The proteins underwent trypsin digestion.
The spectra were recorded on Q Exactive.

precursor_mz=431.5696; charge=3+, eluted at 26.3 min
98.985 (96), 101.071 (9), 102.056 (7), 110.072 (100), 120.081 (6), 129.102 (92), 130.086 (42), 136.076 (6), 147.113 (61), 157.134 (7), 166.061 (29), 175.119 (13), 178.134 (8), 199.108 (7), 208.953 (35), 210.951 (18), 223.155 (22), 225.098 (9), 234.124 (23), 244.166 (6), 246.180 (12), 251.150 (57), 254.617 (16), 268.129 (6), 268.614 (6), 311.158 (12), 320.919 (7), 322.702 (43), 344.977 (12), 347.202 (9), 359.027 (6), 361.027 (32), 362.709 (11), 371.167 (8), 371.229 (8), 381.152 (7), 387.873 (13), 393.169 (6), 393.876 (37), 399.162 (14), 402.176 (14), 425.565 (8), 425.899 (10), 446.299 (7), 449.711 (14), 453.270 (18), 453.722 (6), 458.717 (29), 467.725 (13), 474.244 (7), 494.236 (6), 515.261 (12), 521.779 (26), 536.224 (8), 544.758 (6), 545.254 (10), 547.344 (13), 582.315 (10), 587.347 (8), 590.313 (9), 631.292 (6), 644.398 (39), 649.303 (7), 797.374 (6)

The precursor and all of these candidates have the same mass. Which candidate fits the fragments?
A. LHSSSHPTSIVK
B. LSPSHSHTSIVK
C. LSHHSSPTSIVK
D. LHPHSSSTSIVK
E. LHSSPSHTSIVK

Choice A (LHSSSHPTSIVK).

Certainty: confident
Assigned peaks: 110.072: imm H, 129.102: y1-H2O, 130.086: y1-NH3, 147.113: y1, 199.108: int PT, 223.155: a2, 225.098: int HS, 246.180: y2, 251.150: b2, 322.702: y6(2+), 393.876: y11(3+), 399.162: int HSSS, 425.565: prec-H2O(3+), 425.899: prec-NH3(3+), 446.299: y4, 458.717: b9-H2O(2+), 467.725: b9(2+), 494.236: b5-H2O, 515.261: b10-H2O(2+), 521.779: y10(2+), 547.344: y5, 590.313: y11(2+), 631.292: b6-H2O, 644.398: y6, 649.303: b6